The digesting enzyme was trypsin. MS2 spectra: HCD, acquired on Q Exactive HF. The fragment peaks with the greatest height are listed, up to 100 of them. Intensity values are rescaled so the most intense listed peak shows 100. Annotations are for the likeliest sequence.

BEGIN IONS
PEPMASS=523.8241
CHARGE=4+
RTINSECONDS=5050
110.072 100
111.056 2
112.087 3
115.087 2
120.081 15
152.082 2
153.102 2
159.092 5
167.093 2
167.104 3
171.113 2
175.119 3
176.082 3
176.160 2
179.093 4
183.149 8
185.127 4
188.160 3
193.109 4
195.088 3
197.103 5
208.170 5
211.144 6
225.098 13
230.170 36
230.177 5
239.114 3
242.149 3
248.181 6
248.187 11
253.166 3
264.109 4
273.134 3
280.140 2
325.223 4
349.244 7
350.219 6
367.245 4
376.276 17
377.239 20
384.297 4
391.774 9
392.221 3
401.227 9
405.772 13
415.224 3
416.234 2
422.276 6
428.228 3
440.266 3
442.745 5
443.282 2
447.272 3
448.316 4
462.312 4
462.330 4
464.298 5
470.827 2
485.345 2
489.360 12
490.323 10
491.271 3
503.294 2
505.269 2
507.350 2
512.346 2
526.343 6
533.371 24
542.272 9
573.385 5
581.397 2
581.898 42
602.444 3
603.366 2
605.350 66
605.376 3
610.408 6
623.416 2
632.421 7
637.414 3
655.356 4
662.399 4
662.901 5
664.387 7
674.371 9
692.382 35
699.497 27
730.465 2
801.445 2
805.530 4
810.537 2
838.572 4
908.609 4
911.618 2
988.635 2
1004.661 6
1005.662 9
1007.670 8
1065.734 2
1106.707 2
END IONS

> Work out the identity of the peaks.
y1	376.276
y2	489.360
y3	602.444
y4	699.497
y7	1065.734
y7²⁺	533.371
y8²⁺	581.898
y9²⁺	632.421
b1	377.239
b2	490.323
b3	605.350
b4	692.382
b5²⁺	415.224
y5-NH3	838.572
y8-NH3²⁺	573.385
y9-H2O²⁺	623.416
b4-H2O	674.371
b7-H2O²⁺	505.269
a1	349.244
a2	462.330
a4	664.387
internal PL-CO	183.149
internal SH-CO	197.103
internal PL	211.144
internal SH	225.098
internal HT	239.114
internal PLR	367.245
internal PPLR	464.298
imm H	110.072
imm R-NH3	112.087
imm F	120.081
tag ion	230.170

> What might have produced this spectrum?
1) [TMT6plex]-FIDSHTPPLRPILK[TMT6plex] 0.99

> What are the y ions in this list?
y1, y2, y3, y4, y7, y8 and y9.